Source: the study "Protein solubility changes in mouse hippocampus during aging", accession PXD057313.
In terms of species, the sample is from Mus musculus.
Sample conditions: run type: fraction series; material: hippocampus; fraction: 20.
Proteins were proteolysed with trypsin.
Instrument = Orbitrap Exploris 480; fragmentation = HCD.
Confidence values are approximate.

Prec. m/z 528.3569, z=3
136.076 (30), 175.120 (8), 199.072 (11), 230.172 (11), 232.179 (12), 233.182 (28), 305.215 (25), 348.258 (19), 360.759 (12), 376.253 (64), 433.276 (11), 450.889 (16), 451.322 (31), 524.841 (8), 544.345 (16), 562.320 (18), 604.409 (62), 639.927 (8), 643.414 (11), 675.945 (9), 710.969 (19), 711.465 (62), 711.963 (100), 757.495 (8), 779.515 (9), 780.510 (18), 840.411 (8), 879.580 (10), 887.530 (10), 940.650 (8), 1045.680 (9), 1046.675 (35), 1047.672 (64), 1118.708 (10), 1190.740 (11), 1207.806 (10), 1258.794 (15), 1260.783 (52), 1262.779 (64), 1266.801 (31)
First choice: (tmtpro)-APAVGK(tmtpro)K(tmtpro), 95%
Mods: a TMTpro tag on the N-terminus, a TMTpro tag on K6 and a TMTpro tag on K7; Mass error: +6.4 ppm; Share of listed intensity explained: 26%; From protein: Histone H2AX (H2ax, P27661); Residues: 129-135; Order taken from the database: P2-A3, G5-K6
Fragment assignments:
136.076 30 unknown
175.120 8 unknown
199.072 11 unknown
230.172 11 unknown
232.179 12 unknown
233.182 28 unknown
305.215 25 whole tag
348.258 19 a1
360.759 12 unknown
376.253 64 b1
433.276 11 unknown
450.889 16 unknown
451.322 31 y1
524.841 8 unknown
544.345 16 b3
562.320 18 unknown
604.409 62 y6²⁺
639.927 8 unknown
643.414 11 b4
675.945 9 unknown
710.969 19 unknown
711.465 62 unknown
711.963 100 unknown
757.495 8 internal PAVGK(tmtpro)
779.515 9 unknown
780.510 18 unknown
840.411 8 unknown
879.580 10 unknown
887.530 10 unknown
940.650 8 y3
1045.680 9 unknown
1046.675 35 unknown
1047.672 64 unknown
1118.708 10 unknown
1190.740 11 unknown
1207.806 10 y6
1258.794 15 unknown
1260.783 52 unknown
1262.779 64 unknown
1266.801 31 unknown